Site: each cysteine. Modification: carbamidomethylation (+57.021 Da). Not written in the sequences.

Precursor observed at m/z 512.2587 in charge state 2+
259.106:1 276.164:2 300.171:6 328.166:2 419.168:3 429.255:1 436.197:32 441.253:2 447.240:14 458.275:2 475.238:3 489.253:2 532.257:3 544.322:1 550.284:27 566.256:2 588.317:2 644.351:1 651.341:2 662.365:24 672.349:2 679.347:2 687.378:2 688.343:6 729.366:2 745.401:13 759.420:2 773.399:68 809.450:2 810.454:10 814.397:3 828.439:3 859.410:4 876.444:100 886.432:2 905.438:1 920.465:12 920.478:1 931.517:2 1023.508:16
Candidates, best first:
- FMT[Dehydrated]ILCTR - strong
Mods: dehydration on T3
Molecular formula: C45H74N12O11S2
Error: -1.3 ppm
Matched intensity: 57%
Cleavages seen: 6 of 7
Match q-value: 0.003
Neutral mass: 1022.503 Da
Peak labels:
259.106 1 unknown
276.164 2 y2
300.171 6 unknown
328.166 2 int. MT[Dehydrated]I
419.168 3 y3-NH3
429.255 1 unknown
436.197 32 y3
441.253 2 int. MT[Dehydrated]IL
447.240 14 a4
458.275 2 unknown
475.238 3 b4
489.253 2 unknown
532.257 3 y4-NH3
544.322 1 unknown
550.284 27 unknown
566.256 2 unknown
588.317 2 b5
644.351 1 y5-H2O
651.341 2 unknown
662.365 24 y5
672.349 2 unknown
679.347 2 unknown
687.378 2 unknown
688.343 6 unknown
729.366 2 unknown
745.401 13 y6
759.420 2 unknown
773.399 68 unknown
809.450 2 unknown
810.454 10 unknown
814.397 3 unknown
828.439 3 unknown
859.410 4 y7-NH3
876.444 100 y7
886.432 2 unknown
905.438 1 unknown
920.465 12 unknown
920.478 1 unknown
931.517 2 unknown
1023.508 16 precursor

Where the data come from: The sample was obtained from Homo sapiens. Enzymatic digestion was performed using trypsin. The instrument used was timsTOF Pro. Fragment peaks have been charge-reduced to 1+ wherever their charge could be determined.